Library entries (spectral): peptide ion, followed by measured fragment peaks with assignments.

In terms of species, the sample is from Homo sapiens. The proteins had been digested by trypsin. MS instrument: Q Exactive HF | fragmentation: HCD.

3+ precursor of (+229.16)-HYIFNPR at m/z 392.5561
110.072 / 6 (Imm-H)
112.087 / 4 (Imm-R-NH3)
114.103 / 1
115.087 / 5
116.071 / 2
119.049 / 8
120.081 / 30 (Imm-F)
121.071 / 1
136.076 / 100 (Imm-Y)
140.082 / 9
149.023 / 8
157.109 / 1 (y1-H2O)
158.092 / 10 (y1-NH3)
170.121 / 20
173.150 / 11
175.119 / 20 (y1)
175.156 / 5
176.160 / 8
176.585 / 4
184.118 / 7 (b1 2+)
185.103 / 2
186.153 / 2
188.160 / 2
195.077 / 1
210.124 / 2
212.139 / 6
217.097 / 4
229.167 / 3
229.186 / 1
230.150 / 1
230.170 / 54 (tag ion)
230.176 / 4
233.165 / 2 (int IF-CO)
238.118 / 1
245.092 / 2
249.160 / 5
251.652 / 2
254.161 / 2 (y2-H2O)
255.145 / 37 (y2-NH3)
261.160 / 2 (int IF)
262.119 / 5 (int FN)
265.650 / 1 (b2 2+)
272.172 / 25 (y2)
293.124 / 2
304.364 / 1
308.195 / 5
335.135 / 3
338.231 / 1
339.234 / 26 (a1)
352.161 / 4
366.226 / 4
366.245 / 1
367.229 / 78 (b1)
369.188 / 11 (y3-NH3)
386.215 / 7 (y3)
502.298 / 10 (a2)
530.293 / 22 (b2)
533.283 / 35 (y4)
615.383 / 1 (a3)
643.377 / 2 (b3)
646.368 / 6 (y5)
809.433 / 1 (y6)
ID confidence: 99%

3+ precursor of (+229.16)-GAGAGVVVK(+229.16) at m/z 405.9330
110.072 / 100
112.087 / 4
115.087 / 3
120.081 / 7
120.095 / 4
136.076 / 14
155.118 / 3
156.077 / 22
160.136 / 3
170.124 / 14
171.149 / 8
173.150 / 7
175.119 / 7
176.160 / 3
176.166 / 10
184.122 / 7
185.128 / 3
186.153 / 5
188.160 / 6
188.166 / 7
209.140 / 3
213.098 / 3
229.167 / 4
229.173 / 4
230.170 / 79 (tag ion)
230.177 / 62
237.135 / 3
247.197 / 6
248.181 / 18
248.187 / 50
257.124 / 3 (int AGAG)
259.197 / 4 (a1)
264.146 / 5
273.212 / 9
283.153 / 8
286.861 / 3 (y7 3+)
287.191 / 10 (b1)
289.214 / 17
290.517 / 5
291.169 / 11
292.484 / 4
299.849 / 4
304.367 / 3
315.258 / 6
325.680 / 3
328.212 / 3
329.238 / 5
330.233 / 6 (a2)
331.254 / 3
339.166 / 6
339.241 / 7
343.255 / 7
345.196 / 13
345.889 / 4
349.243 / 4
354.780 / 5
355.747 / 4
358.229 / 10 (b2)
359.249 / 5 (y1-NH3)
367.236 / 25
369.245 / 3
376.276 / 88 (y1)
377.239 / 3
384.296 / 22
386.260 / 5
400.276 / 4
402.298 / 6
415.250 / 19 (b3)
432.236 / 3
444.266 / 6
445.261 / 3
449.269 / 7
456.343 / 13
458.293 / 15 (a4)
466.303 / 3
468.279 / 5 (b4-H2O)
471.782 / 4
473.329 / 3
475.344 / 45 (y2)
481.313 / 4
482.329 / 5
483.365 / 5
486.288 / 36 (b4)
489.361 / 6
490.318 / 3
491.814 / 8
498.340 / 14
515.315 / 9 (a5)
516.299 / 5
543.309 / 89 (b5)
555.412 / 6
574.413 / 14 (y3)
581.330 / 8
604.801 / 4
614.383 / 21 (a6)
636.326 / 4
642.377 / 21 (b6)
650.352 / 5
733.377 / 5
824.489 / 3
ID confidence: 99%